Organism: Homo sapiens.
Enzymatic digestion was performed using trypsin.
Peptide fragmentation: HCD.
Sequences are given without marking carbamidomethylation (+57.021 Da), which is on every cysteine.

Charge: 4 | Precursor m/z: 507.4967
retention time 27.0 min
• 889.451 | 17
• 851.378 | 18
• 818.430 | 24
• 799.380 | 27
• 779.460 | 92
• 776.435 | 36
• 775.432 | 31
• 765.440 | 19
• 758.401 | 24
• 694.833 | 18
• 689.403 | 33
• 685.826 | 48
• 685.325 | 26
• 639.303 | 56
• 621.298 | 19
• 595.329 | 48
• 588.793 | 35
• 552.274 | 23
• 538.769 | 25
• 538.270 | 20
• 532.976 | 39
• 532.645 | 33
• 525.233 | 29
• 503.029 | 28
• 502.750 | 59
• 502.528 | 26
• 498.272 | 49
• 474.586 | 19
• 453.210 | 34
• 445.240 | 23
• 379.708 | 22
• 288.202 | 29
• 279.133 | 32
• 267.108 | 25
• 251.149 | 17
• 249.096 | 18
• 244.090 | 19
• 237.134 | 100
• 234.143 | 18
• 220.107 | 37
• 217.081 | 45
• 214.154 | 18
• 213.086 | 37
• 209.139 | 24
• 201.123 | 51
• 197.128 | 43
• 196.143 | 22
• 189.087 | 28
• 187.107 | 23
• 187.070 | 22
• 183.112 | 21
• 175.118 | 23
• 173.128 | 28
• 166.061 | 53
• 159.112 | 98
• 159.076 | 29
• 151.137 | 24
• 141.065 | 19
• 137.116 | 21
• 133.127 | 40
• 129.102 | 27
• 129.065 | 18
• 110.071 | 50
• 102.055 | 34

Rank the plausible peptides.
SVEHVSPDTADAESGKEIR (confidence 99%)

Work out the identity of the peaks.
102.055 Imm-E
110.071 Imm-H
159.112 a2
175.118 y1
187.107 b2
288.202 y2
445.240 y8^2
453.210 b4
502.750 y9^2
538.270 y10^2
538.769 y10^2 M+1
552.274 b5
588.793 y11^2
621.298 b6-H2O
639.303 b6
685.826 y13-H2O^2
689.403 y6
694.833 y13^2
818.430 y7
851.378 b8

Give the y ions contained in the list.
y1, y2, y6, y7, y8, y9, y10, y11 and y13.

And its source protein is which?
RB1-inducible coiled-coil protein 1 (RB1CC1, Q8TDY2), residues 261 to 279.

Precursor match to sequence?
Referenced to the computed m/z of 507.4974, the error is -1.3 ppm.

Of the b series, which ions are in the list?
b2, b4, b5, b6 and b8.